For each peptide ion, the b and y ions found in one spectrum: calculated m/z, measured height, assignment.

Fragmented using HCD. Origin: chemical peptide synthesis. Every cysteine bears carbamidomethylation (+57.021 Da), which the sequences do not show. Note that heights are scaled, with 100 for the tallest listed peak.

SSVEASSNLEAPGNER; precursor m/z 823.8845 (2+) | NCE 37
(175.0713,10)(b2)  (175.1190,22)(y1)
(274.1397,12)(b3)  (304.1616,6)(y2)
(403.1823,10)(b4)  (418.2045,2)(y3)
(474.2195,4)(b5)  (475.2259,8)(y4)
(572.2787,100)(y5)  (643.3158,67)(y6)
(772.3584,44)(y7)  (875.4105,2)(b9)
(885.4424,21)(y8)  (999.4854,20)(y9)
(1086.5175,31)(y10)  (1173.5494,46)(y11)
(1244.5865,34)(y12)  (1373.6292,14)(y13)
(1472.6976,1)(y14)

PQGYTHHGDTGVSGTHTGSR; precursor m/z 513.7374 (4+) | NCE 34
(175.1190,12)(y1)  (226.1186,65)(b2)
(279.1432,65)(y5(2+))  (283.1401,21)(b3)
(319.1725,40)(y3)  (329.6670,16)(y6(2+))
(401.6938,58)(y8(2+))  (411.1881,25)(b7(2+))
(411.1936,25)(y13(3+))  (420.2201,100)(y4)
(451.2279,20)(y9(2+))  (456.8799,55)(y14(3+))
(479.7387,28)(y10(2+))  (497.2123,12)(b9(2+))
(499.2235,12)(b15(3+))  (557.2791,58)(y5)
(576.2469,29)(b11(2+))  (587.7760,15)(y12(2+))
(609.6104,94)(y18(3+))  (616.2867,67)(y13(2+))
(625.7811,27)(b12(2+))  (652.2965,35)(y19(3+))
(658.3267,19)(y6)  (684.3100,35)(b6)
(684.8162,57)(y14(2+))  (715.3482,49)(y7)
(802.3802,87)(y8)

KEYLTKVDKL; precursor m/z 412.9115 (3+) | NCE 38
(132.1019,63)(y1)  (237.6497,2)(y4(2+))
(258.1448,36)(b2)  (260.1969,100)(y2)
(301.6972,5)(y5(2+))  (352.2211,6)(y6(2+))
(375.2238,85)(y3)  (408.7631,3)(y7(2+))
(421.2082,51)(b3)  (474.2922,48)(y4)
(490.2948,4)(y8(2+))  (534.2922,17)(b4)
(602.3872,29)(y5)  (635.3399,8)(b5)
(703.4349,31)(y6)  (763.4349,3)(b6)
(816.5189,9)(y7)  (862.5033,2)(b7)
(977.5302,5)(b8)

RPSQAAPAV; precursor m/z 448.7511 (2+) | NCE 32
(118.0863,10)(y1)  (189.1234,5)(y2)
(235.1295,1)(b4(2+))  (254.1611,2)(b2)
(270.6481,8)(b5(2+))  (286.1761,34)(y3)
(306.1666,11)(b6(2+))  (354.6930,5)(b7(2+))
(357.2133,1)(y4)  (390.2116,1)(b8(2+))
(469.2518,7)(b4)  (540.2889,29)(b5)
(611.3260,100)(b6)  (708.3787,1)(b7)
(779.4158,22)(b8)

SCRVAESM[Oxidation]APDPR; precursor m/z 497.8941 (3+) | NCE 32
(175.1190,17)(y1)  (242.6293,7)(y4(2+))
(272.1717,100)(y2)  (352.1632,4)(b6(2+))
(395.6793,6)(b7(2+))  (469.1969,4)(b8(2+))
(484.2514,13)(y4)  (555.2885,9)(y5)
(574.2766,4)(b5)  (703.3192,14)(b6)
(790.3512,9)(b7)  (937.3866,5)(b8)
(1008.4237,4)(b9)

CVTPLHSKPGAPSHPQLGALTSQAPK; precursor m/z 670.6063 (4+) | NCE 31
(147.1128,14)(y1)  (244.1656,46)(y2)
(260.1064,43)(b2)  (315.2027,9)(y3)
(361.1540,25)(b3)  (530.2933,6)(y5)
(565.6192,5)(b16(3+))  (571.2908,7)(b5)
(574.7977,4)(b11(2+))  (586.3162,18)(y18(3+))
(605.8431,64)(y12(2+))  (622.3210,6)(b18(3+))
(631.3409,9)(y6)  (666.8401,26)(b13(2+))
(674.3726,4)(y13(2+))  (703.7115,11)(y21(3+))
(735.3695,19)(b14(2+))  (741.4062,9)(y22(3+))
(744.4250,6)(y7)  (766.4150,14)(y15(2+))
(773.7571,43)(y23(3+))  (807.4397,100)(y24(3+))
(840.4625,7)(y25(3+))  (872.4836,24)(y9)
(878.9706,67)(y18(2+))  (985.5677,19)(y10)
(986.5342,18)(y20(2+))  (1210.6559,13)(y24(2+))
(1210.6790,13)(y12)

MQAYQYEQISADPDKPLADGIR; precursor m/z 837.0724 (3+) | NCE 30
(175.1190,27)(y1)  (260.1064,100)(b2)
(266.1479,14)(y5(2+))  (331.1435,67)(b3)
(345.2245,74)(y3)  (435.2638,9)(y8(2+))
(460.2514,15)(y4)  (541.3036,24)(y10(2+))
(598.8171,10)(y11(2+))  (677.8517,18)(y13(2+))
(734.3937,8)(y14(2+))  (741.4254,52)(y7)
(862.9443,22)(y16(2+))  (869.5203,31)(y8)
(944.4760,29)(y17(2+))  (1008.5052,17)(y18(2+))
(1081.6000,81)(y10)  (1090.0370,21)(y19(2+))
(1125.5555,34)(y20(2+))  (1196.6270,11)(y11)
(1267.6641,10)(y12)  (1354.6962,32)(y13)
(1467.7802,11)(y14)

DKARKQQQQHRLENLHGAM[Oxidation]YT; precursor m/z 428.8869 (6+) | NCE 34
(120.0655,73)(y1)  (236.1373,2)(b4(2+))
(244.1292,6)(b2)  (328.5175,3)(b8(3+))
(364.2141,5)(b6(2+))  (416.8900,2)(b10(3+))
(428.2434,9)(b7(2+))  (468.9238,5)(b11(3+))
(492.2727,23)(b8(2+))  (506.6184,9)(b12(3+))
(549.6326,19)(b13(3+))  (556.3020,7)(b9(2+))
(587.6470,100)(b14(3+))  (625.3416,54)(b15(3+))
(759.4240,8)(b12(2+))  (823.9453,5)(b13(2+))
(880.9668,15)(b14(2+))

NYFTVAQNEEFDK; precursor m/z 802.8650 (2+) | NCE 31
(147.1128,9)(y1)  (262.1397,13)(y2)
(278.1135,68)(b2)  (409.2082,24)(y3)
(425.1819,57)(b3)  (455.2010,1)(y7(2+))
(526.2296,11)(b4)  (538.2507,21)(y4)
(540.2538,1)(y9(2+))  (625.2980,3)(b5)
(667.2933,14)(y5)  (696.3351,1)(b6)
(781.3363,30)(y6)  (824.3937,1)(b7)
(909.3948,23)(y7)  (980.4319,100)(y8)
(1079.5004,39)(y9)  (1180.5481,63)(y10)
(1327.6165,44)(y11)

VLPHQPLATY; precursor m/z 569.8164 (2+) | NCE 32
(182.0812,100)(y1)  (213.1598,27)(b2)
(283.1288,100)(y2)  (288.1686,2)(b5(2+))
(310.2125,1)(b3)  (336.6950,3)(b6(2+))
(354.1660,3)(y3)  (428.7556,2)(b8(2+))
(447.2714,9)(b4)  (463.7402,1)(y8(2+))
(479.2794,1)(b9(2+))  (564.3028,18)(y5)
(575.3300,49)(b5)  (672.3828,6)(b6)
(692.3614,5)(y6)  (785.4669,17)(b7)
(856.5040,35)(b8)  (926.4730,31)(y8)
(957.5516,7)(b9)  (1039.5571,1)(y9)